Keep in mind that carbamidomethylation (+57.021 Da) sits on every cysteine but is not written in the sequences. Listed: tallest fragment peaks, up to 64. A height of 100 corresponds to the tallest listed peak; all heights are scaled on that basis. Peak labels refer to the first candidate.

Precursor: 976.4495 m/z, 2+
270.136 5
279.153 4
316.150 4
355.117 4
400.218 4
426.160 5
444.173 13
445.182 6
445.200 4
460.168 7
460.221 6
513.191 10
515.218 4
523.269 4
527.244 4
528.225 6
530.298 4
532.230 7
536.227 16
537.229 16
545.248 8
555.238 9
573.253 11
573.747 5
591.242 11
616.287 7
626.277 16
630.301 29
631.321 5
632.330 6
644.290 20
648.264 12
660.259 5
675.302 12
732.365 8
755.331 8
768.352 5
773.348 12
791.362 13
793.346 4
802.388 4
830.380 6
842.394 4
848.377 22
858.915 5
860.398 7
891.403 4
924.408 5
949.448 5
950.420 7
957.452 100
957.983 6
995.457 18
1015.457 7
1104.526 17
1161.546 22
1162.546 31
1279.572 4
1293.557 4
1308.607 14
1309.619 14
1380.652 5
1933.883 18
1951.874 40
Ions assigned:
  630.301 y6
  860.398 y8 +ET
  957.452 y9 +P
  1104.526 y10 +F
  1161.546 y11 +G
  1308.607 y12 +F
  316.150 b3 +SID
  445.200 b4 +E
  573.253 b6 +GA
  644.290 b7 +A
  791.362 b8 +F
  848.377 b9 +G
  995.457 b10 +F
  842.394 y8-H2O
  924.408 y18-NH3^2
  555.238 b6-H2O
  626.277 b7-H2O
  773.348 b8-H2O
  830.380 b9-H2O
  1162.546 y11 M+1
  1309.619 y12 M+1
Best match: SIDEGAAFGFPETPEDAAK
Estimated probability: 99%
Mods: none; Theoretical neutral mass: 1950.8847 Da; Intensity explained: 53%; Bond coverage: 9 of 18

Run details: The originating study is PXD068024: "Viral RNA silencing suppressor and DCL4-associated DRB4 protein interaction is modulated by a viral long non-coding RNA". The sample derives from Nicotiana benthamiana. The sample: material: leaf; treatment: TurboID-EYFP-p14 (bait); extract: streptavidin enrichment of biotinylated proteins; dose: 200 µM biotin; time: 40 h post-infiltration plus 6 h biotin; method: timsTOF Pro 2, DDA. Protease: trypsin.